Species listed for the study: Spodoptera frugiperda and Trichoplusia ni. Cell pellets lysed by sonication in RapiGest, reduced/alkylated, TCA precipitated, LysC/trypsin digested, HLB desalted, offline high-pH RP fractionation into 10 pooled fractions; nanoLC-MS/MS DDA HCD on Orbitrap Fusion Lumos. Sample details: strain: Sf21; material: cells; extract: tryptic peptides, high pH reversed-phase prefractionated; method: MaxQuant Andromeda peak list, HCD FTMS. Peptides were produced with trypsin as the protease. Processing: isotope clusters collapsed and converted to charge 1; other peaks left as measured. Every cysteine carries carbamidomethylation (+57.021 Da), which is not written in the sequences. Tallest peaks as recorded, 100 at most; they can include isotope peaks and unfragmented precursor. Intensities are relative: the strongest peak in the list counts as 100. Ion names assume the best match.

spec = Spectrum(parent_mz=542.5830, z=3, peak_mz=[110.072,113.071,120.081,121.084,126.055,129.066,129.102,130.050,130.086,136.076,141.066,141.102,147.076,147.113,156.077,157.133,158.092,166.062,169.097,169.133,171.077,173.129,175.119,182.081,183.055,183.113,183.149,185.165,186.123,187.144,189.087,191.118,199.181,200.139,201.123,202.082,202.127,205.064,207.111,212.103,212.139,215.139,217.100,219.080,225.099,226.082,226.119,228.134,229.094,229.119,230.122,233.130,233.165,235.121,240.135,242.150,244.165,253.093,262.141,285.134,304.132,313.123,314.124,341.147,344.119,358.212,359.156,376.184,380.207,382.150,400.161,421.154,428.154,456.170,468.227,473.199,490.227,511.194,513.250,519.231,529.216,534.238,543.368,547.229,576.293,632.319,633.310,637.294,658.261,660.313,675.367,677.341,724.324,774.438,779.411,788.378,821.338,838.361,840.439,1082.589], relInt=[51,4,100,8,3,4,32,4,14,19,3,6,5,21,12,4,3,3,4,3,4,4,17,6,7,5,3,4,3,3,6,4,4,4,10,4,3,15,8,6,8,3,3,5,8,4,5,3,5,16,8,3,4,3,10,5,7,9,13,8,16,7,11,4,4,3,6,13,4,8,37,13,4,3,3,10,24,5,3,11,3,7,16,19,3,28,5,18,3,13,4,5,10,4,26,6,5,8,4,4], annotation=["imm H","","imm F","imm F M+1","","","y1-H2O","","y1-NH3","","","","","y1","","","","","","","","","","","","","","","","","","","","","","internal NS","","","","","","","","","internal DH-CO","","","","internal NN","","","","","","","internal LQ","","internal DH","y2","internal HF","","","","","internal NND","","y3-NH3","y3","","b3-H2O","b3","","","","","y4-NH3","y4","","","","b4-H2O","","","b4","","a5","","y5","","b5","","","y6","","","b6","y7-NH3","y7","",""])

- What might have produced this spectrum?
  FDHFLQNSFNNDK 99%